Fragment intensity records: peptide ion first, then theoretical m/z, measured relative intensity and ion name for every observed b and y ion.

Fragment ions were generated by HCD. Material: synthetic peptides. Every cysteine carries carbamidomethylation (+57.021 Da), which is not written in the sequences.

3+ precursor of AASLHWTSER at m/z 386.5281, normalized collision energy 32
143.0815 16 b2+
175.1190 38 y1+
304.1616 2 y2+
391.1936 11 y3+
408.1934 52 y6++
492.2412 44 y4+
508.2514 5 y8++
543.7700 7 y9++
678.3206 100 y5+
815.3795 25 y6+

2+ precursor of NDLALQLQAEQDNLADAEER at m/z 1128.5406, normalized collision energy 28
175.1190 13 y1+
230.0771 17 b2+
304.1616 22 y2+
343.1612 68 b3+
414.1983 100 b4+
433.2041 23 y3+
504.2412 44 y4+
527.2824 46 b5+
619.2682 44 y5+
655.3409 44 b6+
690.3053 52 y6+
768.4250 52 b7+
801.3737 4 y14++
803.3893 16 y7+
865.4030 10 y15++
896.4836 16 b8+
917.4323 32 y8+
921.9451 14 y16++
957.4636 4 y17++
967.5208 24 b9+
1014.0056 6 y18++
1032.4592 36 y9+
1096.5634 13 b10+
1160.5178 45 y10+
1224.6219 6 b11+
1289.5604 64 y11+
1339.6488 2 b12+
1360.5975 86 y12+
1488.6561 53 y13+
1601.7401 38 y14+
1729.7987 12 y15+
1752.8398 1 b16+
1842.8828 5 y16+
1913.9199 2 y17+

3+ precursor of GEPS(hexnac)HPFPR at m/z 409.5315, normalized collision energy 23
175.1190 2 y1+
187.0713 35 b2+
258.6501 3 y4++
272.1717 8 y2+
327.1795 33 y5++
516.2929 100 y4+
520.7616 12 y7++
653.3518 14 y5+

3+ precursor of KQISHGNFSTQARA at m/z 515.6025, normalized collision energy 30
273.6534 7 y5++
297.6715 27 b5++
317.1932 18 y3+
326.1823 20 b6++
370.2449 7 b3+
383.2037 77 b7++
390.7036 8 y7++
445.2518 34 y4+
456.7379 53 b8++
500.2540 31 b9++
544.7653 23 y10++
546.2994 81 y5+
588.2812 40 y11++
594.3358 22 b5+
633.3315 100 y6+
644.8233 58 y12++
708.8525 79 y13++
765.4002 13 b7+
780.3999 46 y7+
894.4428 18 y8+
951.4643 25 y9+

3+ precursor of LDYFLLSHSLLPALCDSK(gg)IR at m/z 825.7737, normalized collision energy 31
175.1190 11 y1+
229.1183 7 b2+
288.2030 4 y2+
392.1816 9 b3+
446.7189 8 y6++
503.2609 7 y7++
530.3409 5 y3+
539.2500 6 b4+
587.3058 61 y9++
617.3729 28 y4+
732.3999 29 y5+
892.4305 79 y6+
1005.5146 39 y7+
1076.5518 55 y8+
1173.6045 100 y9+
1189.6252 33 b10+
1286.6885 10 y10+
1302.7092 46 b11+

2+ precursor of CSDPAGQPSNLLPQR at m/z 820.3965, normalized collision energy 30
175.1190 7 y1+
248.0699 4 b2+
303.1775 3 y2+
363.0969 16 b3+
400.2303 60 y3+
460.1497 1 b4+
462.7667 1 y8++
513.3143 12 y4+
531.1868 7 b5+
588.2083 5 b6+
626.3984 3 y5+
639.3517 25 y12++
696.8651 3 y13++
716.2668 35 b7+
740.4413 2 y6+
827.4734 2 y7+
924.5261 100 y8+
1052.5847 7 y9+
1109.6062 21 y10+
1127.4786 3 b11+
1180.6433 6 y11+
1240.5626 7 b12+
1277.6960 18 y12+
1392.7230 1 y13+

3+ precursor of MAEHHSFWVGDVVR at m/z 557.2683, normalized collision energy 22
175.1190 1 y1+
203.0849 3 b2+
322.6899 8 y6++
347.1423 4 b6++
373.2558 5 y3+
415.7296 10 y7++
420.6765 16 b7++
488.2827 9 y4+
489.2638 2 y8++
513.7162 62 b8++
545.3042 100 y5+
563.2504 67 b9++
591.7611 6 b10++
601.3093 3 y10++
606.2453 4 b5+
644.3726 42 y6+
649.2746 7 b11++
669.8387 6 y11++
693.2773 3 b6+
698.8088 2 b12++
734.3600 13 y12++
769.8786 27 y13++
830.4519 20 y7+
840.3458 13 b7+
1026.4250 11 b8+

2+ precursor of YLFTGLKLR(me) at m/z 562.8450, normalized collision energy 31
189.1346 7 y1+
277.1547 45 b2+
300.7132 5 y5++
302.2187 4 y2+
351.2371 16 y6++
424.2231 5 b3+
424.7713 69 y7++
430.3136 9 y3+
481.3133 25 y8++
525.2708 2 b4+
543.3977 7 y4+
600.4191 40 y5+
701.4669 58 y6+
848.5353 100 y7+
936.5553 1 b8+
961.6193 8 y8+